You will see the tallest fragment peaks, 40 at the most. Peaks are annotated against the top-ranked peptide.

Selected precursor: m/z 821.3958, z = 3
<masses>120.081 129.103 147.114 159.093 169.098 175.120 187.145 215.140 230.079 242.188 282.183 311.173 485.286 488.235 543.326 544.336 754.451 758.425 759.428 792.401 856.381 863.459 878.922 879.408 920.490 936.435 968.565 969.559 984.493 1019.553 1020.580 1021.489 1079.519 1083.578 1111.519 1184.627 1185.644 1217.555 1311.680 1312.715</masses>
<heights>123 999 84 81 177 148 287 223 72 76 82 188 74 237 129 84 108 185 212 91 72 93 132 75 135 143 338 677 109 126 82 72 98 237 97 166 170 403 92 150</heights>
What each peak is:
| m/z | ion |
|---|---|
| 175.12 | y1+ |
| 984.49 | y7+ |
| 1311.68 | y10+ |
| 878.92 | y14++ |
| 936.44 | y15++ |
| 242.19 | b2+ |
| 920.49 | y7-CH4SO+ |
| 1019.55 | y8-CH4SO+ |
| 120.08 | imm F |
| 159.09 | imm W |
Peptide: IKDSFN(deam)GSDWEVVKEEM(ox)IYR
ID confidence: 0.85
Other candidates: none of these (prob. 0.15)
Modified residues: deamidation on N6 and oxidation on M17 | Theoretical neutral mass: 2461.1471 Da | Source protein: Small ribosomal subunit protein mS42 (RSM26, P47141)

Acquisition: This one is from Saccharomyces cerevisiae. Percoll-gradient purified mitochondria from YPGlyA-grown cells, guanidine lysis, acetone precipitation, tryptic digestion; Evosep One with Orbitrap Exploris 480, DDA positive mode; searches include phosphoadenosine (HKSTY) and phosphorylation variable modifications. Recorded for this sample: material: mitochondria; genotype: fmp40 deletion; method: Orbitrap Exploris 480, DDA positive mode. Proteolysis was carried out with trypsin. Dissociation method: HCD.